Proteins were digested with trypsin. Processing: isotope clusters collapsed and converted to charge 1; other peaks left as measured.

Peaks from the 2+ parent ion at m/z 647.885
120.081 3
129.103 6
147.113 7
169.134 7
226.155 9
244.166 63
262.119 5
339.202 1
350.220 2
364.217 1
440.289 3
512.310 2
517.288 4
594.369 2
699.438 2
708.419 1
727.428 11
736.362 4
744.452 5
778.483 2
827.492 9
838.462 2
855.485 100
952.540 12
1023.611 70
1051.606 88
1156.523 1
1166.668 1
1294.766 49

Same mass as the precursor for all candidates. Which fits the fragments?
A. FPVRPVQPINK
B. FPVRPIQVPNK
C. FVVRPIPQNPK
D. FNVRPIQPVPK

D = FNVRPIQPVPK.

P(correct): 0.99
Fragment annotation: {"855.485": "b7", "1051.606": "b9", "1023.611": "a9", "244.166": "y2", "1294.766": "parent", "952.540": "b8", "727.428": "b6", "226.155": "y2-H2O", "827.492": "a7", "147.113": "y1", "129.103": "y1-H2O", "262.119": "b2", "517.288": "b4", "120.081": "Imm-F", "440.289": "y4", "838.462": "b7-NH3", "778.483": "y7", "339.202": "int. PIQ", "364.217": "b6++"}